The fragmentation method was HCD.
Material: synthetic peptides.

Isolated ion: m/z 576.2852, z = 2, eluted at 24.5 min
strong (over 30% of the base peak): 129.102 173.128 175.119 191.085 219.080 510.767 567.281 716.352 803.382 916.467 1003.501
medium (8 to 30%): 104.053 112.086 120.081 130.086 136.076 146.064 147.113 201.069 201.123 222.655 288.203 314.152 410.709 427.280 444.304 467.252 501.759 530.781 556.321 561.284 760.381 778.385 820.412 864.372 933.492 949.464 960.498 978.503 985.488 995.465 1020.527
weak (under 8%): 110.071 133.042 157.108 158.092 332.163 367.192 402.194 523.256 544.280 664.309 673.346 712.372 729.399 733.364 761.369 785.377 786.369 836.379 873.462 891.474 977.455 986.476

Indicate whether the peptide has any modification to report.
Yes, it carries carbamidomethylation on C5.

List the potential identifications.
MSLSC(+57.02)ERLR (high)

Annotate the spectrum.
104.053 imm M | 112.086 imm R-NH3 | 133.042 imm C(cam) | 157.108 y1-H2O | 158.092 y1-NH3 | 173.128 SL-CO internal | 175.119 y1 | 191.085 a2 | 201.069 b2-H2O | 201.123 SL internal | 219.080 b2 | 288.203 y2 | 314.152 b3-H2O | 332.163 b3 | 367.192 y5 2+ | 402.194 y6-NH3 2+ | 410.709 y6 2+ | 427.280 y3-NH3 | 444.304 y3 | 467.252 y7 2+ | 501.759 y8-H2O 2+ | 510.767 y8 2+ | 556.321 y4-NH3 | 567.281 prec-H2O 2+ | 716.352 y5-NH3 | 803.382 y6-NH3 | 820.412 y6 | 836.379 a7 | 864.372 b7 | 916.467 y7-NH3 | 933.492 y7 | 949.464 a8 | 977.455 b8 | 1003.501 y8-NH3 | 1020.527 y8

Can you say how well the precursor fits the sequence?
Error in ppm: -2.5 (calculated m/z 576.2866).

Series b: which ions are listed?
b2, b3, b7 and b8.

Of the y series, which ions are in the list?
y1, y2, y3, y5, y6, y7 and y8.

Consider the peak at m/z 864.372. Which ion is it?
m/z 864.372 is labelled b7, which refers to the first 7 residues (MSLSCER), charge 1+.